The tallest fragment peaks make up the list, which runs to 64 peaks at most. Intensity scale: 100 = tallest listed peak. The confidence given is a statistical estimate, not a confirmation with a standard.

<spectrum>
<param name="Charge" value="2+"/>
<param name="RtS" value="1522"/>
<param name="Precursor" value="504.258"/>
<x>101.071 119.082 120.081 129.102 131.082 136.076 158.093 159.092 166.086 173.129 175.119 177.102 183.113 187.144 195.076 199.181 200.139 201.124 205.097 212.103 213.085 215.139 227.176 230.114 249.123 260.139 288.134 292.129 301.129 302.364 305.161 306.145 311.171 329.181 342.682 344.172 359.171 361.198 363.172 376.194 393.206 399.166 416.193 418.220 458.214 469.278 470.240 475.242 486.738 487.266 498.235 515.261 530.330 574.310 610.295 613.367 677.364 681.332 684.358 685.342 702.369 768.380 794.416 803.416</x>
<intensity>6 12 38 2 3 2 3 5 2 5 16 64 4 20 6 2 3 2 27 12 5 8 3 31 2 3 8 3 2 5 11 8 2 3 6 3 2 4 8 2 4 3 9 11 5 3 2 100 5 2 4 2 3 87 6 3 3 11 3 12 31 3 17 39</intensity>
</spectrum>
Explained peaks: immonium Q 101.07, immonium F 120.08, y1-NH3 158.09, immonium W 159.09, y1 175.12, a2 177.10, b2 205.10, internal-TQ-H2O 212.10, internal-TQ 230.11, internal-FT 249.12, b3-H2O 288.13, internal-GGW 301.13, b3 306.15, internal-TQV-H2O 311.17, internal-TQV 329.18, y2-NH3 344.17, y2 361.20, y7-H2O²⁺ 393.21, b4-H2O 416.19, y3 418.22, y4-NH3 458.21, y4 475.24, b5-H2O 515.26, y5 574.31, y6-NH3 685.34, y6 702.37, y7 803.42
Leading candidate: GFTQVGGWR
Match probability: 99%
PTMs: none
Calculated mass: 1006.4985 Da
Bond coverage: 7 of 8
Protein: Major outer membrane protein (NCTC12000_03175, A0A378K875)
Position in protein: 63-71
Order not fixed by the main ion series: G1-F2

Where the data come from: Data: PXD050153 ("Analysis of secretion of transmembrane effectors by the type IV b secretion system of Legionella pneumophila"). The sample derives from Legionella pneumophila. Proteolytic enzyme: trypsin. Measured on Q Exactive (HCD).